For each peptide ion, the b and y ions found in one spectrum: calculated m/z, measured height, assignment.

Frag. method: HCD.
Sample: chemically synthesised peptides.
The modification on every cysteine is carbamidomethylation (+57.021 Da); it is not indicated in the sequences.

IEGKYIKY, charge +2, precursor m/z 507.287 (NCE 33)
> 182.08 (729) <y1+>
> 243.13 (769) <b2+>
> 300.16 (50) <b3+>
> 310.18 (799) <y2+>
> 357.71 (20) <y5++>
> 386.22 (190) <y6++>
> 416.75 (70) <b7++>
> 423.26 (230) <y3+>
> 428.25 (210) <b4+>
> 450.74 (210) <y7++>
> 586.32 (280) <y4+>
> 591.31 (999) <b5+>
> 704.40 (280) <b6+>
> 714.42 (70) <y5+>
> 771.44 (899) <y6+>
> 832.49 (40) <b7+>
> 900.48 (749) <y7+>

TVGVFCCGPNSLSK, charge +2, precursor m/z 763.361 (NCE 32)
> 147.11 (100) <y1+>
> 201.12 (629) <b2+>
> 234.14 (200) <y2+>
> 258.14 (969) <b3+>
> 347.23 (70) <y3+>
> 357.21 (130) <b4+>
> 434.26 (110) <y4+>
> 511.72 (110) <y9++>
> 548.30 (20) <y5+>
> 585.26 (90) <y10++>
> 645.36 (250) <y6+>
> 702.38 (539) <y7+>
> 862.41 (539) <y8+>
> 1022.44 (629) <y9+>
> 1169.51 (999) <y10+>
> 1268.58 (70) <y11+>
> 1325.60 (559) <y12+>

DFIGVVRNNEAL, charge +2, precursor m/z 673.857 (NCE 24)
> 132.10 (140) <y1+>
> 203.14 (280) <y2+>
> 263.10 (899) <b2+>
> 332.18 (30) <y3+>
> 376.19 (270) <b3+>
> 433.21 (310) <b4+>
> 446.22 (20) <y4+>
> 451.25 (10) <b8++>
> 486.27 (30) <y9++>
> 508.27 (10) <b9++>
> 532.28 (240) <b5+>
> 542.81 (250) <y10++>
> 560.27 (20) <y5+>
> 572.79 (360) <b10++>
> 608.31 (220) <b11++>
> 616.34 (20) <y11++>
> 631.34 (60) <b6+>
> 716.37 (240) <y6+>
> 787.45 (110) <b7+>
> 815.44 (579) <y7+>
> 901.49 (40) <b8+>
> 914.51 (140) <y8+>
> 971.53 (999) <y9+>
> 1015.53 (60) <b9+>
> 1084.61 (180) <y10+>
> 1144.57 (260) <b10+>
> 1215.61 (100) <b11+>

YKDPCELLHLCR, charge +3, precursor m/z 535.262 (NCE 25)
> 292.17 (200) <b2+>
> 293.15 (57) <y4++>
> 407.19 (171) <b3+>
> 448.23 (57) <y3+>
> 550.77 (57) <y8++>
> 578.78 (29) <b9++>
> 585.29 (143) <y4+>
> 599.30 (799) <y9++>
> 656.81 (999) <y10++>
> 698.38 (57) <y5+>
> 720.86 (86) <y11++>

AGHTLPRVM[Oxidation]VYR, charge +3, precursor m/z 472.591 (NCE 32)
> 129.07 (31) <b2+>
> 175.12 (140) <y1+>
> 266.12 (219) <b3+>
> 338.18 (31) <y2+>
> 367.17 (62) <b4+>
> 437.25 (156) <y3+>
> 468.76 (250) <y7++>
> 480.26 (31) <b5+>
> 525.30 (359) <y8++>
> 575.82 (999) <y9++>
> 584.29 (31) <y4+>
> 644.35 (62) <y10++>
> 672.86 (31) <y11++>
> 683.35 (16) <y5+>

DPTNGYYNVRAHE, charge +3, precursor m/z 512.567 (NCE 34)
> 148.06 (999) <y1+>
> 213.09 (300) <b2+>
> 285.12 (150) <y2+>
> 306.17 (20) <y5++>
> 314.13 (150) <b3+>
> 356.16 (70) <y3+>
> 363.19 (120) <y6++>
> 444.72 (430) <y7++>
> 485.20 (10) <b5+>
> 512.26 (689) <y4+>
> 554.76 (400) <y9++>
> 611.33 (120) <y5+>
> 611.78 (230) <y10++>
> 662.31 (180) <y11++>
> 725.37 (240) <y6+>
> 888.43 (260) <y7+>
> 1051.50 (40) <y8+>
> 1108.52 (60) <y9+>